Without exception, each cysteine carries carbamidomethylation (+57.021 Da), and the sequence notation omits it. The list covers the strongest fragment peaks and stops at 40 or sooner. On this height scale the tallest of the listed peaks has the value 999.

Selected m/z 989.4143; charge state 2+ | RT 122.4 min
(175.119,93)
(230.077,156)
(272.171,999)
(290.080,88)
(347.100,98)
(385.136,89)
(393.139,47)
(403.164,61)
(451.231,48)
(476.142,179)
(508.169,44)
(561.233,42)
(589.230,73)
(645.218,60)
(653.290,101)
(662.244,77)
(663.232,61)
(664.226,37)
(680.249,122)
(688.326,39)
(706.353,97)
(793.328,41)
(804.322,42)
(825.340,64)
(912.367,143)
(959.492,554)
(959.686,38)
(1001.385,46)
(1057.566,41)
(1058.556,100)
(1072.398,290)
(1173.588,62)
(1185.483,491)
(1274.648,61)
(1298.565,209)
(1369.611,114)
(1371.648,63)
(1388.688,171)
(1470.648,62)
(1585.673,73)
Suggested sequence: DNYDTAILCSGDSDFER [confident, 99%]
Modified residues: only the fixed ones
Molecular formula: C81H120N22O34S
Calculated mass: 1976.8058 Da
Intensity explained: 42%
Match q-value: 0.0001
Protein match: NYN domain-containing protein (aq_430, O66744)
Location: 122-138
Neutral mass: 1976.814 Da
Order taken from the database: D1-N2, G11-D12, S13-D14, F15-E16
Peaks accounted for: 1185.483 -> y10 | 1072.398 -> y9 | 1298.565 -> y11 | 230.077 -> b2 | 912.367 -> y8 | 680.249 -> b6 | 1369.611 -> y12 | 653.290 -> y5 | 175.119 -> y1 | 662.244 -> b6-H2O | 1585.673 -> y14 | 825.340 -> y7 | 1470.648 -> y13 | 663.232 -> b6-NH3 | 451.231 -> y3 | 393.139 -> b3 | 508.169 -> b4 | 793.328 -> b7
Another precursor seems to contribute: ADCEINTDVPGVFTADPR, charge 2, m/z 988.95; its peaks: 272.171 -> y2 | 347.100 -> b3 | 476.142 -> b4 | 589.230 -> b5 | 706.353 -> y6 | 804.322 -> b7 | 959.492 -> y9 | 1058.556 -> y10 | 1173.588 -> y11

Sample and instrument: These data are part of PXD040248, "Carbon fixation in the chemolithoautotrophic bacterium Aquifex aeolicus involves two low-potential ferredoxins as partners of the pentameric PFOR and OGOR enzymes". Sample: Aquifex aeolicus. Experimental condition: strain: VF5; material: cells; medium: SME mineral medium with thiosulfate under H2/CO2; time: late exponential phase; extract: total protein extract (5% SDS), S-Trap digestion. The digesting enzyme was trypsin. Which instrument and fragmentation? Q Exactive and HCD.